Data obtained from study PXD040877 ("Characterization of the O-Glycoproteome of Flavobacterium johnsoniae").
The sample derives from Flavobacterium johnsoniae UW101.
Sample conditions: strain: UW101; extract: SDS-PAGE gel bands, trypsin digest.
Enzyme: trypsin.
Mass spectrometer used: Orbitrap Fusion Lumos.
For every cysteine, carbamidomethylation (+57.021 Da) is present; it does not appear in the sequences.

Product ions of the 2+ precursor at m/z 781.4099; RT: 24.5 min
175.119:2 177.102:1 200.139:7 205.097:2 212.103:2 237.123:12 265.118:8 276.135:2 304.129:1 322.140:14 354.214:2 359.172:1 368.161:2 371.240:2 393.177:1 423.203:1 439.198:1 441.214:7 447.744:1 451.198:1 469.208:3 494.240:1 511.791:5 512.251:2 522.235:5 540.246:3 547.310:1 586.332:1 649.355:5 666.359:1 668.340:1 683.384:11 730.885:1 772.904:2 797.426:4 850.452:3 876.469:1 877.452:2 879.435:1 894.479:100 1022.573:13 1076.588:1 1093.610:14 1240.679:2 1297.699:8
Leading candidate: TYGFAKPNPGGTPVR
Confidence in the match: near certain
Mods: none; Monoisotopic mass: 1560.8049 Da; Error: +0.2 ppm; Intensity explained: 97%; Measured neutral mass: 1560.805 Da
Peaks accounted for: 175.119: y1; 177.102: GF-CO internal; 200.139: AK internal; 205.097: GF internal; 212.103: PN internal; 237.123: a2; 265.118: b2; 276.135: GFA internal; 304.129: b3-H2O; 322.140: b3; 354.214: y3-NH3; 368.161: YGF internal; 371.240: y3; 439.198: YGFA internal; 441.214: a4; 447.744: y9++; 451.198: b4-H2O; 469.208: b4; 511.791: y10++; 512.251: a5; 522.235: b5-H2O; 540.246: b5; 547.310: y11++; 586.332: y6; 649.355: y13++; 666.359: y7-NH3; 668.340: b6; 683.384: y7; 730.885: y14++; 772.904: precursor-NH3++; 797.426: y8; 876.469: y9-H2O; 877.452: y9-NH3; 879.435: b8; 894.479: y9; 1022.573: y10; 1076.588: y11-NH3; 1093.610: y11; 1240.679: y12; 1297.699: y13